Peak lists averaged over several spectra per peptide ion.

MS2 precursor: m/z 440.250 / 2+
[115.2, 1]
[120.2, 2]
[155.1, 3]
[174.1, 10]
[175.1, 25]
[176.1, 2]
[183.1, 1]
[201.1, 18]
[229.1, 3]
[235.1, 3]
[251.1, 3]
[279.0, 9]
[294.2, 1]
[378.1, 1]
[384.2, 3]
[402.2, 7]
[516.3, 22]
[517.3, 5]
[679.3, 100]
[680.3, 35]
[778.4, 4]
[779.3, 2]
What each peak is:
m/z 175.1: y1
m/z 516.3: y4
m/z 679.3: y5
m/z 778.4: y6
m/z 201.1: b2
m/z 384.2: y3-NH3
m/z 183.1: b2-H2O
m/z 517.3: y4 M+1
m/z 680.3: y5 M+1
m/z 779.3: y6 M+1
Rank 1: TVYDILR
Probability: 0.99
Mods: none; Monoisotopic mass: 878.4862 Da; Matched intensity: 83%; Backbone bonds with an ion: 4 of 6; Species: Zea mays

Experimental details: Source organism: Zea mays. Ions fragmented via HCD. The fragment scans are low resolution (about ±0.5 m/z).